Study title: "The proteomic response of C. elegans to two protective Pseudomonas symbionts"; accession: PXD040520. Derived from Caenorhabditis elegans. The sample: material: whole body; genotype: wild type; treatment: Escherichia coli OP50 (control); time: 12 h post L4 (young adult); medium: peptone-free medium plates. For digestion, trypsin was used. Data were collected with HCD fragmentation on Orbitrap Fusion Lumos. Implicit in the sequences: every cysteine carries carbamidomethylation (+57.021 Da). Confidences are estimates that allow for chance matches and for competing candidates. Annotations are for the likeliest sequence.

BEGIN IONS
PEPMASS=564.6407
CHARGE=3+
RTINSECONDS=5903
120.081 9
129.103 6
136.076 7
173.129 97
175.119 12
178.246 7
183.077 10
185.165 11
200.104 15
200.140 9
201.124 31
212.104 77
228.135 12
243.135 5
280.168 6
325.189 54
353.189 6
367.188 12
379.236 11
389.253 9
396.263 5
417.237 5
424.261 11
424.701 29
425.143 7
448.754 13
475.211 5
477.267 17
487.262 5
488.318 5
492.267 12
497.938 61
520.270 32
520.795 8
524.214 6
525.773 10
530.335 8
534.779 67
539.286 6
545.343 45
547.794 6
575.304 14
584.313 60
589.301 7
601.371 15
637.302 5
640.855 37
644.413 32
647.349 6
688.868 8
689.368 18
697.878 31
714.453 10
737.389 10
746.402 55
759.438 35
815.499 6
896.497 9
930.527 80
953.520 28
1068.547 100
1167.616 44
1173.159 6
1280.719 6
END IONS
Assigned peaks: 175.119: y1 +R; 389.253: y3 +LT; 488.318: y4 +V; 545.343: y5 +G; 644.413: y6 +V; 759.438: y7 +D; 896.497: y8 +H; 448.754: y8^2; 953.520: y9 +G; 477.267: y9^2; 1068.547: y10 +N[Deamidated]; 534.779: y10^2; 1167.616: y11 +V; 584.313: y11^2; 640.855: y12^2 +I; 697.878: y13^2 +N; 746.402: y14^2 +P; 497.938: y14^3; 201.124: b2 +TV; 525.773: y10-H2O^2; 575.304: y11-H2O^2; 688.868: y13-H2O^2; 689.368: y13-NH3^2; 280.168: b3-H2O; 173.129: a2; 200.140: NI-CO internal; 212.104: PN internal; 228.135: NI internal; 325.189: PNI internal; 424.261: VPNI internal; 425.143: N[Deamidated]GHD internal; 539.286: PNIVN[Deamidated] internal
Assignment: TVPNIVN[Deamidated]GHDVGVLTR
Estimated confidence: almost certain
Mods: deamidation on N7 | Chemical formula: C73H122N22O24 | Theoretical neutral mass: 1690.9002 Da | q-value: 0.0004 | Source protein: Intestinal acid phosphatase (pho-1, Q19076) | Taxon: Caenorhabditis elegans | Order not fixed by the main ion series: T1-V2, L14-T15